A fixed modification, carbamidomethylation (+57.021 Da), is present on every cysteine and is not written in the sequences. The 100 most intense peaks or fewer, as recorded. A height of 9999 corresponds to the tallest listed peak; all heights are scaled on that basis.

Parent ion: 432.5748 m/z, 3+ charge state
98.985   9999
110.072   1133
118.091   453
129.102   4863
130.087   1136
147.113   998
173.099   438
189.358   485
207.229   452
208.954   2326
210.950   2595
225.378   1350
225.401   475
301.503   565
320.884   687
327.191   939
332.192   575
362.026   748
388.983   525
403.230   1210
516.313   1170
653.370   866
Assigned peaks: y1 at 147.11 | y4 at 332.19 | y5 at 403.23 | y6 at 516.31 | y7 at 653.37 | y7^2+ at 327.19 | y1-H2O at 129.10 | y1-NH3 at 130.09 | immonium H at 110.07
Top candidate: KADAEKHIAGGAK (0.90)
Mods: none
Monoisotopic mass: 1294.6993 Da
Error: +2.5 ppm
Protein: Type I glyceraldehyde-3-phosphate dehydrogenase (gap, A0ABY6I3E6)
Neutral mass: 1294.703 Da

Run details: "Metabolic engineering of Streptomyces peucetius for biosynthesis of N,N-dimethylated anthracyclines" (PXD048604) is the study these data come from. Sample species: Streptomyces peucetius subsp. caesius. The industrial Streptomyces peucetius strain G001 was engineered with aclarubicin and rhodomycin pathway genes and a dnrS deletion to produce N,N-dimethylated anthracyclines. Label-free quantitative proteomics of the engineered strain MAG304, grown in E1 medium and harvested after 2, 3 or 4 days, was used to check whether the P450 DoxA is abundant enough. Digestion enzyme: trypsin. These are HCD spectra acquired on Q Exactive HF.